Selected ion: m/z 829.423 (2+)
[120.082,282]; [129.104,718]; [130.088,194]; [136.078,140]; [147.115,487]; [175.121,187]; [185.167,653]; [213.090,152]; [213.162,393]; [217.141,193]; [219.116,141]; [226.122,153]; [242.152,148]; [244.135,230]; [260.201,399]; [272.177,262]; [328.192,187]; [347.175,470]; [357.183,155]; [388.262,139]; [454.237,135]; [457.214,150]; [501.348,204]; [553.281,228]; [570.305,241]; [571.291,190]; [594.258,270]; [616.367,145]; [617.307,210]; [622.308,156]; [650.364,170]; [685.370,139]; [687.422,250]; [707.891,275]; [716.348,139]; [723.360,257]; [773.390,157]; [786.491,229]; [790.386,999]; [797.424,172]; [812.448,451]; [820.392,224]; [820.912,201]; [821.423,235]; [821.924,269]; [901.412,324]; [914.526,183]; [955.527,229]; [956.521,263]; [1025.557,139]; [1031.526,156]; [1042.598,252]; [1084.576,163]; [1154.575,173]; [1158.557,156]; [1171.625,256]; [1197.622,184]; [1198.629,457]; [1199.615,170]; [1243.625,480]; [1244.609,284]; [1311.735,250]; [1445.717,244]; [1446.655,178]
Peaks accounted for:
y7+: 790.386
y1-H2O+: 129.104
a2+: 185.167
y1+: 147.115
y11+: 1243.625
b2+: 213.162
y8-NH3+: 901.412
y5+: 594.258
prec-NH3++: 820.912
y1-NH3+: 130.088
b3+: 328.192
y11++: 622.308
y9+: 1031.526
int. DIQ: 357.183
int. PDIQ: 454.237
Proposed peptides:
* LVDSPDIQPVGTC(+57.02)EK (secure, 99%)
Formula: C70H116N18O26S
Matched intensity: 34%
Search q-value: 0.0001
From protein: Sex comb on midleg-like protein 2 (SCML2, Q9UQR0)
Observed mass: 1656.831 Da

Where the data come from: Sample from Homo sapiens. The protease here was trypsin. Fragmentation: HCD; instrument: Q Exactive.